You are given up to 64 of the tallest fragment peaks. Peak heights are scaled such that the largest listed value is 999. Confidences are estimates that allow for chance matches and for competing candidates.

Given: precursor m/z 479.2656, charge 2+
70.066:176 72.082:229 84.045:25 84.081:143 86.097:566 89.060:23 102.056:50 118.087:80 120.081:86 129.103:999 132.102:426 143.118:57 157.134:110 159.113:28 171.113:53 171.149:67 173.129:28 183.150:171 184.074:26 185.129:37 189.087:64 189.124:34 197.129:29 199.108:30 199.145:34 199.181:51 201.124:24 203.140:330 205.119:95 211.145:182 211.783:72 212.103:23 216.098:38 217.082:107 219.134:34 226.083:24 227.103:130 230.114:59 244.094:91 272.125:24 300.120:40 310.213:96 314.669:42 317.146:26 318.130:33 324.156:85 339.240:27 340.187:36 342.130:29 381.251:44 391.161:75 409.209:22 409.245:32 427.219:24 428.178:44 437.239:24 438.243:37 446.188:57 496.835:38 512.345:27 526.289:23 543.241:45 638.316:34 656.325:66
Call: SETQPLVAL
How sure: very strong
Chemical formula: C42H72N10O15
Calculated monoisotopic mass: 956.5179 Da
Mass error: -1.3 ppm
Share of listed intensity explained: 43%
Bonds covered: 7 of 8
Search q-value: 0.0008
Precursor neutral mass: 956.517 Da
Peaks accounted for:
P immonium 70.07
V immonium 72.08
E-H2O immonium 84.05
L/I immonium 86.10
E immonium 102.06
y1 132.10
y2-H2O 185.13
a2 189.09
y2 203.14
b2 217.08
b3-H2O 300.12
internal-PLV 310.21
b3 318.13
internal-PLVA 381.25
b4-H2O 428.18
b4 446.19
y5 512.35
b5 543.24
b6-H2O 638.32
b6 656.33

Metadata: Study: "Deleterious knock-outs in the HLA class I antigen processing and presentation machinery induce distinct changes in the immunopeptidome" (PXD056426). Taxon: Homo sapiens. The spectra come from peptides that were not subjected to protease digestion. Spectra were recorded on Q Exactive HF using HCD fragmentation.